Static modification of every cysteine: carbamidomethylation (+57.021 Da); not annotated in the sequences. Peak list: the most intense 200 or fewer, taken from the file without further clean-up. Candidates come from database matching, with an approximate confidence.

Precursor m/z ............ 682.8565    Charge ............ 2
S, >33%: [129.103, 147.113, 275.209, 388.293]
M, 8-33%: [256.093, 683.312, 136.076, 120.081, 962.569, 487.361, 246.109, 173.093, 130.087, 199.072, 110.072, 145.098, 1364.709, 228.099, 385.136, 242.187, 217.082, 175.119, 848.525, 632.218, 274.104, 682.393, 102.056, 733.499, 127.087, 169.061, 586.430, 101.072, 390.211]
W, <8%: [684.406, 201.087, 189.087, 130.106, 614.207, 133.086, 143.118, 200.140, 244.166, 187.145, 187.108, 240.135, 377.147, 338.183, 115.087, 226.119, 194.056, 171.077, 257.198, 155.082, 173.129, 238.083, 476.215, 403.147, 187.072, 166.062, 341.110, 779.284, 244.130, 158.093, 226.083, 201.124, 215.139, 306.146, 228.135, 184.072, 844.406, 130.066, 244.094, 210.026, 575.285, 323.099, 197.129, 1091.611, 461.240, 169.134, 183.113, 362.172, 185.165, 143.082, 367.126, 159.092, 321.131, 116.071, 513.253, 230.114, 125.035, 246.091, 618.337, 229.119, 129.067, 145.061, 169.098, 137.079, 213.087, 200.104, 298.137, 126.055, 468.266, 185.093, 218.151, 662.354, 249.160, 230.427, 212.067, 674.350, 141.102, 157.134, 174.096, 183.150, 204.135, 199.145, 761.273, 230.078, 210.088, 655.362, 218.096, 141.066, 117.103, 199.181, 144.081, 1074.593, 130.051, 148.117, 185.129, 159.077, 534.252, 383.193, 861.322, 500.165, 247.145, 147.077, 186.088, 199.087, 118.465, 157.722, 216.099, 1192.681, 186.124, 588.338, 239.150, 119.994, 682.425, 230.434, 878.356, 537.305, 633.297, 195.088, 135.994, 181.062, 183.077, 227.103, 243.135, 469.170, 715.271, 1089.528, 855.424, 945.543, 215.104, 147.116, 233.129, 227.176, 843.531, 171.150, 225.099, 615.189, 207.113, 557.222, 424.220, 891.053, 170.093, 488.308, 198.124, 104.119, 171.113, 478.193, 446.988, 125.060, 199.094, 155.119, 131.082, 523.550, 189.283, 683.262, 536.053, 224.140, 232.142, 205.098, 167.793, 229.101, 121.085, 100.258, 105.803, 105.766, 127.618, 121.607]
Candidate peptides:
- (+27.99)-TGSENDFVVLKK: 90%
Chemical formula: C60H97N15O21; Backbone bonds with an ion: 11 of 11; Neutral mass: 1363.698 Da; Residues whose order the peaks leave open: none
Marked peaks:
129.103 y1-H2O
147.113 y1
275.209 y2
388.293 y3
256.093 b3-H2O
120.081 immonium F
962.569 y8
487.361 y4
246.109 a3
130.087 y1-NH3
199.072 internal SE-H2O
1364.709 precursor
385.136 b4-H2O
242.187 internal LK
217.082 internal SE
848.525 y7
632.218 b6
274.104 b3
102.056 a1
733.499 y6
169.061 b2-H2O
586.430 y5
189.087 internal SE-CO
614.207 b6-H2O
377.147 internal NDF
257.198 y2-H2O
476.215 internal NDFV
403.147 b4
187.072 b2
779.284 b7
226.083 internal EN-H2O
244.094 internal EN
1091.611 y9
461.240 internal DFVV
362.172 internal DFV
618.337 y11++
145.061 internal GS
674.350 precursor-NH3++
199.145 internal VV
761.273 b7-H2O
230.078 internal ND
1074.593 y9-NH3
130.051 b1
148.117 y1 isotope
159.077 a2
861.322 b8-NH3
500.165 b5-NH3
247.145 internal FV
216.099 internal EN-CO
878.356 b8
537.305 y9-H2O++
945.543 y8-NH3
171.150 internal VV-CO
615.189 b6-NH3
121.085 immonium F isotope

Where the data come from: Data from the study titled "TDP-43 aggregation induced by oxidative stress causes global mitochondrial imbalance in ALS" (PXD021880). The analysed material came from Mus musculus. Protease: trypsin. Tandem mass spectra were obtained on Q Exactive HF. Note that fragments of known charge are reported as if singly charged.